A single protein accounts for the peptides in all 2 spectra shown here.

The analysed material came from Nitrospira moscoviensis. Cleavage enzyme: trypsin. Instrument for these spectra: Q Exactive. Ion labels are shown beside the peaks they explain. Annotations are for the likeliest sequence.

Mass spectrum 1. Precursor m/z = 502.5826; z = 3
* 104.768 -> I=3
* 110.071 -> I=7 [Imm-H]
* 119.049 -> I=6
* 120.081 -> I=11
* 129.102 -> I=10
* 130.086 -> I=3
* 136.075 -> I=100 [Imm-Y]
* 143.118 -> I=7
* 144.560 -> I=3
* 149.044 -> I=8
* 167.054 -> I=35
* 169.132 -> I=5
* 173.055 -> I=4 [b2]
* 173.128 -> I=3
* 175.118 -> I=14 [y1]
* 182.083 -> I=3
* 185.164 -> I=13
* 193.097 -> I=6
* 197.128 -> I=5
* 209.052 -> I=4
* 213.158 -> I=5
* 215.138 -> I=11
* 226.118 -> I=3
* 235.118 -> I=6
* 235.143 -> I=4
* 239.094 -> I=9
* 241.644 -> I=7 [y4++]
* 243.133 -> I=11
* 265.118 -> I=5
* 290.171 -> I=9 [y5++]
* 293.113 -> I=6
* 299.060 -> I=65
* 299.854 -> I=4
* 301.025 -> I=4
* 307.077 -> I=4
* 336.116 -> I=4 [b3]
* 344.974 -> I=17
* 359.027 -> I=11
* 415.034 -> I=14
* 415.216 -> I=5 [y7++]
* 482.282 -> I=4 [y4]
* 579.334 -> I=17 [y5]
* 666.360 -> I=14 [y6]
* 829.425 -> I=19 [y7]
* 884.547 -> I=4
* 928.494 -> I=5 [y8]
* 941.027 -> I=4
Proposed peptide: DGYELVYSPHVAR (confidence 0.99)

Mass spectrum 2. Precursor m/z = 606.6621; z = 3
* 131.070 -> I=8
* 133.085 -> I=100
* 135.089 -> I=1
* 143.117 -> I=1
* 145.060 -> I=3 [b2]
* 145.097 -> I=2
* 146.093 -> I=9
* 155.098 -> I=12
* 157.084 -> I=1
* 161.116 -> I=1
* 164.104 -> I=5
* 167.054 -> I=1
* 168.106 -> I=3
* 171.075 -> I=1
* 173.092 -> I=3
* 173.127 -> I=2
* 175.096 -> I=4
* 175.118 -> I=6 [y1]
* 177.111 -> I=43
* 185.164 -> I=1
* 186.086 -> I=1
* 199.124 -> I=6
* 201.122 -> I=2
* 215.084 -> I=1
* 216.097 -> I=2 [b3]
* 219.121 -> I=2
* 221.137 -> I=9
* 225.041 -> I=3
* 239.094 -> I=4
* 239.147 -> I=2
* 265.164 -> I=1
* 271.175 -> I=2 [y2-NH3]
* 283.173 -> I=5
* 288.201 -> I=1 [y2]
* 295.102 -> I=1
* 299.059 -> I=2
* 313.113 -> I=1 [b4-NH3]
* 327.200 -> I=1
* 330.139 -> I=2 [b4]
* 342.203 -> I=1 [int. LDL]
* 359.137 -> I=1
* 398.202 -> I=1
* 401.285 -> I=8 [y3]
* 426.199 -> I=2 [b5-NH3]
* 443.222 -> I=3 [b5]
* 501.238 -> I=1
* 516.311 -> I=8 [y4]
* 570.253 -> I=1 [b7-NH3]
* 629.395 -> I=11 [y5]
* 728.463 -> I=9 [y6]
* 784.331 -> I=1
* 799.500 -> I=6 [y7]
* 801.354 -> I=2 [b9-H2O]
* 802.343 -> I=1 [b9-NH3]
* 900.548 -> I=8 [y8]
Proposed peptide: SGANLGSMTVTAVLDLLR (confidence 0.99)

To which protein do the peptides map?
Threonine--tRNA ligase (thrS, A0A0K2G831).

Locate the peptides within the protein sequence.
DGYELVYSPHVAR (287-299), SGANLGSMTVTAVLDLLR (612-629).

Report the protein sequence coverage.
31 of 643 residues, which is 5%.